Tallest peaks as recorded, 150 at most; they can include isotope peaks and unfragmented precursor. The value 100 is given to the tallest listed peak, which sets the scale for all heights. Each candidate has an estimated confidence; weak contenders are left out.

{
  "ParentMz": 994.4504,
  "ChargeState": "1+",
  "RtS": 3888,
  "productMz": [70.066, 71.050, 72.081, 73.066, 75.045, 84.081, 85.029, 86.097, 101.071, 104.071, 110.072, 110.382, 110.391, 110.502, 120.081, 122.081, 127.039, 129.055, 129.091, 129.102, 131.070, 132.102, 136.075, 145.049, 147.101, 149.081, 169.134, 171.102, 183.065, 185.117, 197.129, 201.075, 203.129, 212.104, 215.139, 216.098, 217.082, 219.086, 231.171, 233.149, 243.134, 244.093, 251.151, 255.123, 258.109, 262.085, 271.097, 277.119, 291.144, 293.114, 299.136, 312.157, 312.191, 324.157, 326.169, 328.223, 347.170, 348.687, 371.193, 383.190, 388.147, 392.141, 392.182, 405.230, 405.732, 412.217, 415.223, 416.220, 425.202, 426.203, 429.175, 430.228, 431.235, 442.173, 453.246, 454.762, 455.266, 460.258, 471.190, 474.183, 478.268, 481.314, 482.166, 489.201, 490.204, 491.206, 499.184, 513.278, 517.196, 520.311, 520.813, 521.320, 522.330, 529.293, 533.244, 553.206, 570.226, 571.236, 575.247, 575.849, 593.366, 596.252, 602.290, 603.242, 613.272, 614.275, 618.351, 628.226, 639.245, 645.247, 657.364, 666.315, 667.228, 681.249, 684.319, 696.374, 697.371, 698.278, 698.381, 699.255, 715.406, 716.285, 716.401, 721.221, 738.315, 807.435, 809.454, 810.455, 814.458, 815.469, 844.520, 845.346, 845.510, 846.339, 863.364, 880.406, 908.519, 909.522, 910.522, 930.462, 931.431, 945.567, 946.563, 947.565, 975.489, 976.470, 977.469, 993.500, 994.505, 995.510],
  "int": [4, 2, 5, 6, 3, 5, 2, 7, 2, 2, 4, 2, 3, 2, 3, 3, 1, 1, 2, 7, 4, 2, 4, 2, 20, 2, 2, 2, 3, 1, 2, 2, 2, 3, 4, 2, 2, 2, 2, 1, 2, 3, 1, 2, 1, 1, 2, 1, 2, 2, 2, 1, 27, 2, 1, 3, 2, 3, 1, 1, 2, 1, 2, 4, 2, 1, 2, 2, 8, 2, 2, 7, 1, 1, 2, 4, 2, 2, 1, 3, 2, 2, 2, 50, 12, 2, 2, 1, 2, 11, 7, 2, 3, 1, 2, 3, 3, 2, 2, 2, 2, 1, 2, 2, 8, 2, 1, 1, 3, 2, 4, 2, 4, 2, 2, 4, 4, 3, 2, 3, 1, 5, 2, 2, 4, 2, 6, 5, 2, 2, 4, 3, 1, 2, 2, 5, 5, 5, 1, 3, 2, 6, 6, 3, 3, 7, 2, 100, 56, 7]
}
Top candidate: SENGEQAFL (confidence 0.90)
PTMs: none; Chemical formula: C42H63N11O17; Calculated monoisotopic mass: 993.4403 Da; Cleavages seen: 6 of 8; Neutral mass: 993.443 Da
Peaks accounted for:
132.10,y1+
478.27,y4+
217.08,b2+
388.15,b4+
517.20,b5+
645.25,b6+
716.29,b7+
863.36,b8+
460.26,y4-H2O+
499.18,b5-H2O+
628.23,b6-NH3+
698.28,b7-H2O+
699.26,b7-NH3+
845.35,b8-H2O+
86.10,imm L/I
101.07,imm Q
120.08,imm F

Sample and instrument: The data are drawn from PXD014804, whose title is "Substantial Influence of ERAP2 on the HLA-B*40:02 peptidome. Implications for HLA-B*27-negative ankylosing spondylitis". organism=Homo sapiens. Sample details: strain: HMy2.C1R transfected with HLA-B*40:02; material: B lymphoblastoid cells; extract: HLA class I-bound peptides (W6/32 immunoaffinity, acid elution). Enzyme: none (no digestion step). Fragment spectra were generated by HCD and measured on Q Exactive.